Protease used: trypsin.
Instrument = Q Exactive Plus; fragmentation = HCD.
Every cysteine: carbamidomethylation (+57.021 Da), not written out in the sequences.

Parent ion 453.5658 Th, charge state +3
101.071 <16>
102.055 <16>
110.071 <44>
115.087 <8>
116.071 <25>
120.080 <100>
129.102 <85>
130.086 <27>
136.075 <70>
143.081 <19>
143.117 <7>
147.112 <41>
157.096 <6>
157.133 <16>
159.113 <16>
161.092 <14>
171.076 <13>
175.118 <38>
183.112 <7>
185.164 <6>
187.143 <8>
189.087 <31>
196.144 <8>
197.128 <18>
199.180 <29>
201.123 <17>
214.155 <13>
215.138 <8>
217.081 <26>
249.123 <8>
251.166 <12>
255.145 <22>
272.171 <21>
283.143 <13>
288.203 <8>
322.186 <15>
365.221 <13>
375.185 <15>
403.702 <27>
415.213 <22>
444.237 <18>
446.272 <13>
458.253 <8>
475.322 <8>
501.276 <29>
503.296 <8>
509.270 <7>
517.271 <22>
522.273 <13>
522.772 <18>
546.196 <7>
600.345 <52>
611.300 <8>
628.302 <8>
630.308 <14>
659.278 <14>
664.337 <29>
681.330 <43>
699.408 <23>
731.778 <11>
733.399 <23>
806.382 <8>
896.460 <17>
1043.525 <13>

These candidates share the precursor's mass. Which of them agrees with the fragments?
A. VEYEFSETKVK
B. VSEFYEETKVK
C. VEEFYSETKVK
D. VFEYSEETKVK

B, i.e. VSEFYEETKVK.

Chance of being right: 99%
Peak annotations:
120.080,imm F
129.102,y1-H2O
136.075,imm Y
147.112,y1
130.086,y1-NH3
733.399,y6
896.460,y7
102.055,imm E
159.113,a2
630.308,y10 2+
1043.525,y8
522.273,y8 2+
475.322,y4